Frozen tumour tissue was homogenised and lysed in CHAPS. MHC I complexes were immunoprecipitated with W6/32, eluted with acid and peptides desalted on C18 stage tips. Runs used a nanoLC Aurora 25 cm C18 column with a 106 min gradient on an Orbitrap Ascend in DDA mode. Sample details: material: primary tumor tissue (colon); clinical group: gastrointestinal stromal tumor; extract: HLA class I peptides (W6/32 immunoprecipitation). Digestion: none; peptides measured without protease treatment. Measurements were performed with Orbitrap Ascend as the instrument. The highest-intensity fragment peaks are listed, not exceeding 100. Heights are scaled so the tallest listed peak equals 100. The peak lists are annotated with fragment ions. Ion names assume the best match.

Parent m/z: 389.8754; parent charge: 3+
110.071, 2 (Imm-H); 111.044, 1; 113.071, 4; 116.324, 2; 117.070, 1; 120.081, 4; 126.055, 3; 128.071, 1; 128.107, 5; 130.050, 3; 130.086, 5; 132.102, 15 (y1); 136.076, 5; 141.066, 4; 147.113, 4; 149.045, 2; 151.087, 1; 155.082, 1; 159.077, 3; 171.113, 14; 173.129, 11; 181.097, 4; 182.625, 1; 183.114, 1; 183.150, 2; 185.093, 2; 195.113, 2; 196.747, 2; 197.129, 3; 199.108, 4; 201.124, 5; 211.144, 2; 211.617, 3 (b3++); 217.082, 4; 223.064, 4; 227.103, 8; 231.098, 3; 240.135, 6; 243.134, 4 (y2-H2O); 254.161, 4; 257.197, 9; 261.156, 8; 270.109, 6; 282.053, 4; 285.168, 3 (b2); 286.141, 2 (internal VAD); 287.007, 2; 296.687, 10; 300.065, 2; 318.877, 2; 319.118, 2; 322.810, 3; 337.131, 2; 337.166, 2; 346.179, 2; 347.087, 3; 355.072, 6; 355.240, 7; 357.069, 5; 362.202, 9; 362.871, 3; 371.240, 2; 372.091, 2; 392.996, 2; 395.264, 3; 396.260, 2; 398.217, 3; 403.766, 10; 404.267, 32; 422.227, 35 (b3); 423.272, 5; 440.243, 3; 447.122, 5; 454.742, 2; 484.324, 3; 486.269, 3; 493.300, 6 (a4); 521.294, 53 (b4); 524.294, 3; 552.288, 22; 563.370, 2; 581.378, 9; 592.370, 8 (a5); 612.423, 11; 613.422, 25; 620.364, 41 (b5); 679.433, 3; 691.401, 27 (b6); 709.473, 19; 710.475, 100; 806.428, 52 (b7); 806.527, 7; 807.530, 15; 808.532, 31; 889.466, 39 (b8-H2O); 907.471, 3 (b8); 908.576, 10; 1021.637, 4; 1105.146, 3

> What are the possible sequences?
RQHVVADTEL
Certainty: 0.99
Lower-ranked matches: none found

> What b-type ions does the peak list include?
b2, b3, b4, b5, b6, b7 and b8.

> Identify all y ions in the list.
y1.

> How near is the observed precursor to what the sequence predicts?
The theoretical m/z is 389.8754, which gives an error of 0.0 ppm.